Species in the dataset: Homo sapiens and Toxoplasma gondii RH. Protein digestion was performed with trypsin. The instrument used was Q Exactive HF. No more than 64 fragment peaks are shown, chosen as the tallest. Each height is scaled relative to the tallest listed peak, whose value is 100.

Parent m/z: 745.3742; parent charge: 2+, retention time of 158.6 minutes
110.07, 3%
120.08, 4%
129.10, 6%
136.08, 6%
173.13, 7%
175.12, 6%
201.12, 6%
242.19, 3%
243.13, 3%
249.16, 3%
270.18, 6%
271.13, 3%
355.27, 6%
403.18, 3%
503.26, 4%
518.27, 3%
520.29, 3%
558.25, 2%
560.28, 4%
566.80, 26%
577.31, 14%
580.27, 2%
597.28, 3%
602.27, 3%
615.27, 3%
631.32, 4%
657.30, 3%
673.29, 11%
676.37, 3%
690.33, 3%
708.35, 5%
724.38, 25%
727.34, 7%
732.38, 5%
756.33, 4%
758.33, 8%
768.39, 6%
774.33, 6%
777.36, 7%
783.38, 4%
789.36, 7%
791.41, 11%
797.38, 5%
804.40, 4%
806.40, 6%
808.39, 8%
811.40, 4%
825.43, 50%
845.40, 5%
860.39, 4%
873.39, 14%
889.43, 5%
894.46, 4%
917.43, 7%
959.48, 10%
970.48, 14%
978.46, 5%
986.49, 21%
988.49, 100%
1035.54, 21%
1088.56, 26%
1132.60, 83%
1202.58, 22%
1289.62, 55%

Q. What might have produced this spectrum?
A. SLSDVYTFGPTFR
Confidence in the match: high, 99%

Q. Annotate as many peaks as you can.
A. 988.49 -> y8, 1289.62 -> y11, 825.43 -> y7, 724.38 -> y6, 1202.58 -> y10, 577.31 -> y5, 970.48 -> y8-H2O, 808.39 -> y7-NH3, 173.13 -> a2, 201.12 -> b2, 136.08 -> Y immonium, 175.12 -> y1, 120.08 -> F immonium, 560.28 -> y5-NH3, 503.26 -> y4-NH3, 520.29 -> y4, 403.18 -> b4

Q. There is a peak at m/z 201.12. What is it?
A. The peak at m/z 201.12 is b2: the first 2 residues (SL), charge 1+.

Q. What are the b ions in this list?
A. b2 and b4.